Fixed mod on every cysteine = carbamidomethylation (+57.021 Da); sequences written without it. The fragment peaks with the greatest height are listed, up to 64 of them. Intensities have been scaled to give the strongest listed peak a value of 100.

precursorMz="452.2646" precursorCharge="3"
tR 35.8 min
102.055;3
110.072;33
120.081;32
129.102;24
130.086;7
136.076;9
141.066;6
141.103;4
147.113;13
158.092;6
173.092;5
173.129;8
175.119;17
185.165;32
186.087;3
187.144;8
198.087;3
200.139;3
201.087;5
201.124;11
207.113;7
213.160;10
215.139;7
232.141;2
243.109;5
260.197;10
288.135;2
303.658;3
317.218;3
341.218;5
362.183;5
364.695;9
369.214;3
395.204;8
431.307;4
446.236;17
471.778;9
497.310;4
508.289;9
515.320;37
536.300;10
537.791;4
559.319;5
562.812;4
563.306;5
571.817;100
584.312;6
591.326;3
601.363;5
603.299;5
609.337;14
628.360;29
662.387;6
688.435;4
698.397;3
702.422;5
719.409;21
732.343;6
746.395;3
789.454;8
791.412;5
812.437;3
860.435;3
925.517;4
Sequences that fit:
- VLAELNRIPSSR | 0.99
Modifications: none | Elemental formula: C58H103N19O18 | Theoretical neutral mass: 1353.7728 Da | Explained intensity: 40% | Bonds covered: 7 of 11 | From protein: Ribosomal oxygenase 1 (RIOX1, Q9H6W3) | Residues: 188-199 | Protein's organism: Homo sapiens
Fragment annotation: 175.119 (y1+); 446.236 (y4+); 559.319 (y5+); 471.778 (y8++); 536.300 (y9++); 571.817 (y10++); 628.360 (y11++); 213.160 (b2+); 158.092 (y1-NH3+); 698.397 (y6-NH3+); 812.437 (y7-NH3+); 925.517 (y8-NH3+); 562.812 (y10-H2O++); 563.306 (y10-NH3++); 185.165 (a2+); 102.055 (imm. E)
Likely co-fragmented peptide: TGHSLLHTLYGR [z=3] - 232.141 (y2+); 395.204 (y3+); 508.289 (y4+); 609.337 (b6+); 746.395 (b7+)

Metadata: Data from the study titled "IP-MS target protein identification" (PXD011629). Recorded for this sample: material: SDS-PAGE gel band of immunoprecipitate; treatment: immunoprecipitation with monoclonal antibody; extract: antibody pull-down, in-gel digest. Peptides were produced with trypsin as the protease. The fragments were produced by HCD.